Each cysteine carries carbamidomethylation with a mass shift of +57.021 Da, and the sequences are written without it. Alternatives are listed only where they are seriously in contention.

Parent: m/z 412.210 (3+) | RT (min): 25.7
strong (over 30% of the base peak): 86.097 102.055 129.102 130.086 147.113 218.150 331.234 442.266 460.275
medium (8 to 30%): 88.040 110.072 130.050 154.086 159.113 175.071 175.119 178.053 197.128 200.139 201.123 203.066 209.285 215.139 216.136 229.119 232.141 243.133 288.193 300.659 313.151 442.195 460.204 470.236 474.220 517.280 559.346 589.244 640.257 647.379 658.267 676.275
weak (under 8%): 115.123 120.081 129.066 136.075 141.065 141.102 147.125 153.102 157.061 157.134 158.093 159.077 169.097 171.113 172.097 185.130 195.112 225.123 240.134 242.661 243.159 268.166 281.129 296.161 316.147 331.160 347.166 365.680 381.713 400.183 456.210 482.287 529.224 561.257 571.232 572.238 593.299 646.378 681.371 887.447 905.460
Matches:
* DSKEESVELAK [0.99]
Formula: C51H87N13O22 | Bonds covered: 9 of 10 | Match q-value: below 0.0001 | Protein's organism: Amycolatopsis mediterranei | Measured neutral mass: 1233.608 Da
What each peak is: imm(L/I) = 86.097, a1 = 88.040, imm(E) = 102.055, y1-H2O = 129.102, y1-NH3 = 130.086, y1 = 147.113, int. LA-CO = 157.134, a2 = 175.071, int. LA = 185.130, y2-H2O = 200.139, y2-NH3 = 201.123, b2 = 203.066, int. EL-CO = 215.139, int. SK = 216.136, y2 = 218.150, int. EL-H2O = 225.123, int. VE = 229.119, int. EL = 243.133, b3-H2O = 313.151, int. ESV = 316.147, b3 = 331.160, y3 = 331.234, b4-H2O = 442.195, y4-H2O = 442.266, b4 = 460.204, y4 = 460.275, int. SKEE = 474.220, y5 = 559.346, b5-H2O = 571.232, b5 = 589.244, y6 = 646.378, b6-H2O = 658.267, b6 = 676.275, y8-NH3 = 887.447

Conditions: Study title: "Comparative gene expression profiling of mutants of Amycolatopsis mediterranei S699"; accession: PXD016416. Material from Amycolatopsis mediterranei S699 was analysed. Cells lysed in SDS/DTT buffer with heat-freeze cycles and bead beating, acetone/TCA precipitation, trypsin digestion (in-solution or in-gel), nanoLC C18 reversed-phase with data-dependent MS/MS on an Orbitrap. The proteins underwent trypsin digestion. Instrument used: Q Exactive.